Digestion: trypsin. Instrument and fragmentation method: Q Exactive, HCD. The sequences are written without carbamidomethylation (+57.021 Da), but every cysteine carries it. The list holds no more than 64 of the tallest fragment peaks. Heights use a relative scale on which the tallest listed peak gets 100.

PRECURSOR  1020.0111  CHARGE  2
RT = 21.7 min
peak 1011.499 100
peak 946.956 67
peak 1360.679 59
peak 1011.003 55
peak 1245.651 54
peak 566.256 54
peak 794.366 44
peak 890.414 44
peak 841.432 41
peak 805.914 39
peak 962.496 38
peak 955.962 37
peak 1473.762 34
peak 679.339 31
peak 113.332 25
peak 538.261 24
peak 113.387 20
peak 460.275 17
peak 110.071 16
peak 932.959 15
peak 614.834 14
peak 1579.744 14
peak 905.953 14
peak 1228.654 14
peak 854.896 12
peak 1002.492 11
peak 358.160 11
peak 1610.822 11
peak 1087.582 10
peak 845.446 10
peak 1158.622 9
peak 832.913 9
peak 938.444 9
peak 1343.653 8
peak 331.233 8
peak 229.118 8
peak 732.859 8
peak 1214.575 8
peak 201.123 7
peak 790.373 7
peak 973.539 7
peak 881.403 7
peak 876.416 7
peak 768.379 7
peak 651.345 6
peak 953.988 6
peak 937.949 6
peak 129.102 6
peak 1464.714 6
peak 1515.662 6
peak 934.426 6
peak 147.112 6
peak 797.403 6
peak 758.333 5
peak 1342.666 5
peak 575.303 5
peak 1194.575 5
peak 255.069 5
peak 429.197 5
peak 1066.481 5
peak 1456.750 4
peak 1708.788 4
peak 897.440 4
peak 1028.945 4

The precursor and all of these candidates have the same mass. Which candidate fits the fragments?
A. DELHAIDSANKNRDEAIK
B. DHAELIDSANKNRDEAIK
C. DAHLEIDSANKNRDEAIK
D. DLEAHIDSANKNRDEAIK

The answer is D, DLEAHIDSANKNRDEAIK.

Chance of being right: 99%
Peak identities: imm H 110.071; y1-H2O+ 129.102; y1+ 147.112; a2+ 201.123; b2+ 229.118; y3+ 331.233; b3+ 358.160; b4+ 429.197; y4+ 460.275; a5+ 538.261; b5+ 566.256; y5+ 575.303; a6+ 651.345; b6+ 679.339; b13++ 732.859; b14++ 790.373; b7+ 794.366; y14-NH3++ 797.403; y14++ 805.914; y15-NH3++ 832.913; y15++ 841.432; y7+ 845.446; b15++ 854.896; b8+ 881.403; b16++ 890.414; y16-NH3++ 897.440; y16++ 905.953; b9-H2O+ 934.426; b17-H2O++ 937.949; b17-NH3++ 938.444; b17++ 946.956; y17-NH3++ 953.988; y17++ 962.496; y8+ 973.539; p-H2O++ 1011.003; p-NH3++ 1011.499; b10+ 1066.481; y9+ 1087.582; y10+ 1158.622; b11+ 1194.575; y11+ 1245.651; y12-H2O+ 1342.666; y12-NH3+ 1343.653; y12+ 1360.679; b13+ 1464.714; y13+ 1473.762; b14+ 1579.744; y14+ 1610.822; b15+ 1708.788